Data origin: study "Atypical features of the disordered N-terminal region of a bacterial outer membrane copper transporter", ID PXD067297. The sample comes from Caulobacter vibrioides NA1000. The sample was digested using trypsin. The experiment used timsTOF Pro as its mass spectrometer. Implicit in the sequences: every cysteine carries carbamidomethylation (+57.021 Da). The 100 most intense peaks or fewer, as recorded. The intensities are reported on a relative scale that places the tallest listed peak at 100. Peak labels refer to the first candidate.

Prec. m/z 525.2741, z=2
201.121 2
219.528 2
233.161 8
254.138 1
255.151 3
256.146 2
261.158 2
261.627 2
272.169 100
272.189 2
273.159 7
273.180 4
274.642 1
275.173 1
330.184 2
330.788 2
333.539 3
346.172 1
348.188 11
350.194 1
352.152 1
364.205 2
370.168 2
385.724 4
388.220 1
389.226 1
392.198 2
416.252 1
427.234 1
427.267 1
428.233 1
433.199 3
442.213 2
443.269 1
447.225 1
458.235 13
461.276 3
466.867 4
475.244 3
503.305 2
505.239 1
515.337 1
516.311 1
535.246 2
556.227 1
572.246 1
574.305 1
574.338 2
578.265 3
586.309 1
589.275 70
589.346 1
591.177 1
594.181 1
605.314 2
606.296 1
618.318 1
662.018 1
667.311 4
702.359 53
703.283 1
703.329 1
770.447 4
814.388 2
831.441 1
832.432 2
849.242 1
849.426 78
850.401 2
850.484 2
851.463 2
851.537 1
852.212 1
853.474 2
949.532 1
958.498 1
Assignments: y2 +PR = 272.169, y4 +AD = 458.235, y5 +M = 589.275, y6 +L = 702.359, y7 +F = 849.426, b2 +TV = 201.121, b3 +F = 348.188, b4 +L = 461.276, y3-NH3 = 370.168, y5-NH3 = 572.246, b3-H2O = 330.184, b4-H2O = 443.269, b5-H2O = 574.305, internal FL = 261.158, internal FLM = 392.198
Proposed peptide: TVFLMADPR, 99%
Modified residues: none; Calculated mass: 1048.5376 Da; Error: -3.7 ppm; Share of listed intensity explained: 75%; Organism: Caulobacter vibrioides; Neutral mass: 1048.534 Da; Termini: one end was not made by the enzyme